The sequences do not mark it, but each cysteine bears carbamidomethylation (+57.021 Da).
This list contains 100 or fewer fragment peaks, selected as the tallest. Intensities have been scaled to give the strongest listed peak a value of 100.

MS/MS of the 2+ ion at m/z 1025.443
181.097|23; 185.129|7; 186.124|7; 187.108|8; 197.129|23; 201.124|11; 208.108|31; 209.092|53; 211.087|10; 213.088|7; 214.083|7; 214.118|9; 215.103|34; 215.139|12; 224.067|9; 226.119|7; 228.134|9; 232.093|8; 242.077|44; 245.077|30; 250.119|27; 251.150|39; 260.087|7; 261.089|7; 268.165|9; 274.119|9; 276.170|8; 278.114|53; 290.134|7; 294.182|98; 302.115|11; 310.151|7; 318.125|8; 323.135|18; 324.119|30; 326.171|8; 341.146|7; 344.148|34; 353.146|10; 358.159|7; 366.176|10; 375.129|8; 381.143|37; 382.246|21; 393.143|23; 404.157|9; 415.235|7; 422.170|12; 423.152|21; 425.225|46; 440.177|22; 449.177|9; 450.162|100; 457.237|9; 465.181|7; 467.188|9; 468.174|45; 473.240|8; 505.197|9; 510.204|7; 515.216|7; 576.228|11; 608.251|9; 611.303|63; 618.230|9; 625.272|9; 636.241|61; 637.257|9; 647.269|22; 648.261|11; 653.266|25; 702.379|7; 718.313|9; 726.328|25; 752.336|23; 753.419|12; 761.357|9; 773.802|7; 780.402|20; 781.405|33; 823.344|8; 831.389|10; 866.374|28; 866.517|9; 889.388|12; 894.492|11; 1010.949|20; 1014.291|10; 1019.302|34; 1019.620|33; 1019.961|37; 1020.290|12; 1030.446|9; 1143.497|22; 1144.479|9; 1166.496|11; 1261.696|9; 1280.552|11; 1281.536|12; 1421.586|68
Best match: QPDGSWVNYNYDWMFK [99%]
Modifications: none
Monoisotopic mass: 2048.8727 Da
Share of listed intensity explained: 40%
Bonds covered: 9 of 15
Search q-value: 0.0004
Neutral mass: 2048.871 Da
Annotation:
mz,ion
208.11,b2-H2O
209.09,b2-NH3
226.12,b2
242.08,int. DGS-H2O
260.09,int. DGS
276.17,y2-H2O
294.18,y2
323.14,b3-H2O
324.12,b3-NH3
341.15,b3
381.14,b4-NH3
393.14,int. NYD
425.23,y3
465.18,int. YDW
467.19,b5-H2O
468.17,b5-NH3
611.30,y4
653.27,b6-H2O
726.33,y5
752.34,b7-H2O
866.37,b8-H2O
889.39,y6
1143.50,b10-H2O
1144.48,b10-NH3
1166.50,y8
1280.55,y9
1421.59,b12-H2O

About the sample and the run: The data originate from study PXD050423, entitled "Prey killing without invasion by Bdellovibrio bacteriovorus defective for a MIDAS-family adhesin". The sample: organism: Escherichia coli prey with Bdellovibrio bacteriovorus predator; strain: B. bacteriovorus HD100 Δbd0875 on E. coli S17-1; material: empty bdelloplasts enriched by Percoll gradient; genotype: predator deletion of bd0875 (MIDAS adhesin). Protease: trypsin. MS2 spectra: HCD, acquired on Q Exactive.